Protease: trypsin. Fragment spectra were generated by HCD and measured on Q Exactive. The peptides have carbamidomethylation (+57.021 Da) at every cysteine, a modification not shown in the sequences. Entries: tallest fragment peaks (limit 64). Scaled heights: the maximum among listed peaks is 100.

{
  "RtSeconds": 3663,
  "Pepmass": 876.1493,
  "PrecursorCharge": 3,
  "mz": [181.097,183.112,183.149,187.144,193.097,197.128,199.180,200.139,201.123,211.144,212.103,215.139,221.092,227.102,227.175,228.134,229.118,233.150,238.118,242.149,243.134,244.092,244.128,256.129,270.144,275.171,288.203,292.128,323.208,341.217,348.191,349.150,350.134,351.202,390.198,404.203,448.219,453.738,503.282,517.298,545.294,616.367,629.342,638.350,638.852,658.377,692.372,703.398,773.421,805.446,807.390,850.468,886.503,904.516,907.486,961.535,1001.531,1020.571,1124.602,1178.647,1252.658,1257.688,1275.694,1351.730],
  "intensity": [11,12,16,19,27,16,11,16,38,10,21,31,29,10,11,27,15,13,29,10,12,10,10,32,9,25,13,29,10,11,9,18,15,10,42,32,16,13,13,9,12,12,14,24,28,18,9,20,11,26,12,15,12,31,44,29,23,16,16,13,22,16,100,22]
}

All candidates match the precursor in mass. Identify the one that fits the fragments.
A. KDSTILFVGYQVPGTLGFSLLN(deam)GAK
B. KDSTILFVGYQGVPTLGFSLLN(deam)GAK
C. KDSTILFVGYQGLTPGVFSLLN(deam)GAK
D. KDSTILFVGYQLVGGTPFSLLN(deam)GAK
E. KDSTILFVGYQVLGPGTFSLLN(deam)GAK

A.

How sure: 99%
What each peak is:
187.144  TI-CO internal
193.097  GY-CO internal
197.128  VP internal
199.180  IL-CO internal
200.139  y2-H2O
201.123  y2-NH3
215.139  TI internal
221.092  GY internal
227.102  b2-NH3
227.175  IL internal
228.134  QV internal
229.118  LN(deam) internal
238.118  PGT-H2O internal
244.092  N(deam)GA internal
244.128  b2
256.129  PGT internal
275.171  y3
292.128  YQ internal
348.191  FSL internal
349.150  GYQ internal
390.198  y4
448.219  VGYQ internal
503.282  y5
517.298  a5
545.294  b5
616.367  y6
629.342  y13-H2O++
638.350  y13++
638.852  y13++ isotope
658.377  b6
703.398  y7
805.446  b7
850.468  y8
886.503  b8-H2O
904.516  b8
907.486  y9
961.535  b9
1020.571  y10
1124.602  b10
1178.647  y12
1252.658  b11
1257.688  y13-H2O
1275.694  y13
1351.730  b12